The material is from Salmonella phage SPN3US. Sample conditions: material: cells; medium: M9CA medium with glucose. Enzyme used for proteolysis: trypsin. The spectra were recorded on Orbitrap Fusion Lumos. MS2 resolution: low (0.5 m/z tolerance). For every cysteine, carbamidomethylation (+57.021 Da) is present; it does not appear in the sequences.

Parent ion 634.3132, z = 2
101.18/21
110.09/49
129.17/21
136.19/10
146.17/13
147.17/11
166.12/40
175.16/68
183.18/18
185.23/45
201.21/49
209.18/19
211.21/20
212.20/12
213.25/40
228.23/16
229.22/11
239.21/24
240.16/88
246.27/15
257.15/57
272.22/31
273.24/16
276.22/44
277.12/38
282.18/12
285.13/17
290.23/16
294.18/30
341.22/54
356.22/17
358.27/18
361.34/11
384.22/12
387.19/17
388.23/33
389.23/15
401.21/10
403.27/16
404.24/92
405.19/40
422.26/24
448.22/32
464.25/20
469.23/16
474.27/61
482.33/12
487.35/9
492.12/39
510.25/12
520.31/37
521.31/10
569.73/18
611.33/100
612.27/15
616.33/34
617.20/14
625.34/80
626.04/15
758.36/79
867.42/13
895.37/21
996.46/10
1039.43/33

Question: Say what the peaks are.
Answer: {"110.09": "immonium H", "175.16": "y1", "201.21": "a2", "290.23": "y2", "403.27": "y3", "448.22": "y7(2+)", "474.27": "y4", "510.25": "b5", "520.31": "y9(2+)", "569.73": "y10(2+)", "611.33": "y5", "612.27": "y5 isotope", "625.34": "p-18(2+)", "758.36": "y6", "895.37": "y7", "1039.43": "y9"}

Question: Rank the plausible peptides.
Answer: EVGSHFHALDR - very strong

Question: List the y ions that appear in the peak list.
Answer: y1, y2, y3, y4, y5, y6, y7, y9 and y10.

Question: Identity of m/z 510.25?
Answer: At m/z 510.25: b5, corresponding to the first 5 residues (EVGSH), charge 1+.

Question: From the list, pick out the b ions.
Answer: b5.

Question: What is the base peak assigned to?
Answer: m/z 611.33 corresponds to y5, i.e. the last 5 residues (HALDR), charge 1+.